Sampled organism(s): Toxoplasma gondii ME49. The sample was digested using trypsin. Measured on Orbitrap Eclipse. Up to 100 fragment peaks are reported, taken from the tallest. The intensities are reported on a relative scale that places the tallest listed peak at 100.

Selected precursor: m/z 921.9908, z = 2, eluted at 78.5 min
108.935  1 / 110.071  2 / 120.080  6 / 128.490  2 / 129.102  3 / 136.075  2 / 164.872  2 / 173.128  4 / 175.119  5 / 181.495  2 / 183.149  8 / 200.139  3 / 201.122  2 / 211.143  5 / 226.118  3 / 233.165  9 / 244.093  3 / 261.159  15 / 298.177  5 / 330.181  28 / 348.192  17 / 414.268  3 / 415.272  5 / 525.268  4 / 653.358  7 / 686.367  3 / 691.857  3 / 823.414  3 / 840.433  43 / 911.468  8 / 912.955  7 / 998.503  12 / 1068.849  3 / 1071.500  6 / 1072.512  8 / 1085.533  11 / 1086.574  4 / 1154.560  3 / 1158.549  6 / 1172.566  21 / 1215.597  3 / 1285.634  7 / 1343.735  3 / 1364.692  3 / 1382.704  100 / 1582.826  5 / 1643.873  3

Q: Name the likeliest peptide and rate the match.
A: LFSIPLSSSAPGGPGQATR (99%)

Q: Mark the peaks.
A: 120.080 = immonium F; 173.128 = internal SI-CO; 175.119 = y1; 183.149 = internal IP-CO; 201.122 = internal SI; 211.143 = internal IP; 226.118 = internal APG; 233.165 = a2; 261.159 = b2; 298.177 = internal SIP; 330.181 = b3-H2O; 348.192 = b3; 691.857 = y15 2+; 823.414 = y9-NH3; 840.433 = y9; 911.468 = y10; 998.503 = y11; 1085.533 = y12; 1154.560 = y13-H2O; 1172.566 = y13; 1364.692 = y15-H2O; 1382.704 = y15; 1582.826 = y17

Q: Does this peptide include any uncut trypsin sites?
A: Zero.

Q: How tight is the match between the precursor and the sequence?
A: Calculated m/z: 921.9891; error: +1.9 ppm.